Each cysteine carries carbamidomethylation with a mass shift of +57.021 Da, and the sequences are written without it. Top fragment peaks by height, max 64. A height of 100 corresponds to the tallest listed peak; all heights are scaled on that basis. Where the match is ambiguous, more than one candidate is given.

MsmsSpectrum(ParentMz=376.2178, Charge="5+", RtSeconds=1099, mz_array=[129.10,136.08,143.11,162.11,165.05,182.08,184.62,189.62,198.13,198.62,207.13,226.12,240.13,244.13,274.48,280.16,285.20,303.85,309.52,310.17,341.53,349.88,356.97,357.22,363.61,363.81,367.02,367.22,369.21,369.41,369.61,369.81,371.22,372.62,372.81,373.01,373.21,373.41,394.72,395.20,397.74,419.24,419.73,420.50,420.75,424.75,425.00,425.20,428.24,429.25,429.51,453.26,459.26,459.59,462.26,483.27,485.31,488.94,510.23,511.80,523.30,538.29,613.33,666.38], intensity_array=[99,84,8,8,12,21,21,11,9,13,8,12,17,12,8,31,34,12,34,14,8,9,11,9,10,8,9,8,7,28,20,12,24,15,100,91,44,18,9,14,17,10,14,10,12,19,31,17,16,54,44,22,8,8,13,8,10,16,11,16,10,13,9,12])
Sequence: RKQAEKNVEKKIDKY
Confidence in the match: high, 99%
Modified residues: none
Molecular formula: C82H141N25O25
Theoretical neutral mass: 1876.0530 Da
Precursor error: -0.2 ppm
Share of listed intensity explained: 51%
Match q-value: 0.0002
Measured neutral mass: 1876.053 Da
Residues whose order the peaks leave open: R1-K2, A4-K6
Fragment ions: 136.08 = imm. Y; 143.11 = b2^2; 182.08 = y1; 198.13 = b3-H2O^2; 198.62 = b3-NH3^2; 207.13 = b3^2; 285.20 = b2; 310.17 = y2; 341.53 = y8^3; 371.22 = b6^2; 372.62 = p-H2O^5; 372.81 = p-NH3^5; 373.01 = p-NH3^5 iso1; 373.21 = p-NH3^5 iso2; 373.41 = p-NH3^5 iso3; 397.74 = y6^2; 419.24 = b7-H2O^2; 419.73 = b7-NH3^2; 425.20 = y3; 428.24 = b7^2; 453.26 = y7-H2O^2; 462.26 = y7^2; 485.31 = internal VEKK; 488.94 = y12^3; 511.80 = y8^2; 523.30 = b13^3; 538.29 = y4; 666.38 = y5

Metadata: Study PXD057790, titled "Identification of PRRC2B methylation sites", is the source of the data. organism=Homo sapiens. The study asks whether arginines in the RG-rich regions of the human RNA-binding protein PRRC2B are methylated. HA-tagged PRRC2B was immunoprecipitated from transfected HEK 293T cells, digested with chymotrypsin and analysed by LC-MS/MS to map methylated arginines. Experimental condition: strain: HEK 293T; extract: chymotrypsin digest. Proteolytic enzyme: chymotrypsin. Data were collected with HCD fragmentation on Q Exactive.